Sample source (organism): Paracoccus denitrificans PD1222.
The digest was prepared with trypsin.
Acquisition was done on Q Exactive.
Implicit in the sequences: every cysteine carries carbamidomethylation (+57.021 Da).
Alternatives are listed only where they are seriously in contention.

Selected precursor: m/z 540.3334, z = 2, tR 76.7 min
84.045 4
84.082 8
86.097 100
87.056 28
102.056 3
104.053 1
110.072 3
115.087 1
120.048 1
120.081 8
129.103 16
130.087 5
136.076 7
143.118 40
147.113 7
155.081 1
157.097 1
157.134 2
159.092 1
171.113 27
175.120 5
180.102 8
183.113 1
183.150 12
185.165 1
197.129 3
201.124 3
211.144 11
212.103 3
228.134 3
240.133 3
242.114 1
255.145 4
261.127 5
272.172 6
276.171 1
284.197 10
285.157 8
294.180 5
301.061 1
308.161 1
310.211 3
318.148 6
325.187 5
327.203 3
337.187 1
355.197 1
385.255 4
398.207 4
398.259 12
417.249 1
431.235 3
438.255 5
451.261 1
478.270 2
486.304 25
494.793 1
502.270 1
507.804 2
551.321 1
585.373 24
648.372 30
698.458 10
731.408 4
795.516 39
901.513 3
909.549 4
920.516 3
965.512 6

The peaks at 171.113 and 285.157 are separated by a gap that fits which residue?
Gap 114.044: asparagine (N), residue mass 114.043.

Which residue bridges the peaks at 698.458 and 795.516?
The gap amounts to 97.058; the matching residue is proline (P) at residue mass 97.053.

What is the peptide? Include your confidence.
GLNPLVTLPR
Reliability: near certain
Other possibilities: none

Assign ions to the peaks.
imm. L/I 86.097
imm. N 87.056
a2 143.118
b2 171.113
y1 175.120
internal VT-H2O 183.113
internal PL-CO 183.150
internal VT 201.124
internal PL 211.144
internal NP 212.103
internal LN 228.134
y2-NH3 255.145
y2 272.172
b3 285.157
internal PLV 310.211
internal LNP 325.187
y3 385.255
y7 2+ 398.259
b5-NH3 478.270
y4 486.304
y5 585.373
y6 698.458
y7 795.516
y8 909.549
Likely also present: IGIM(+15.99)PGSIFK/2 at m/z 539.80, with y1 147.113, b3 284.197, y2 294.180, b4 431.235, y5 551.321, y6 648.372, y9 965.512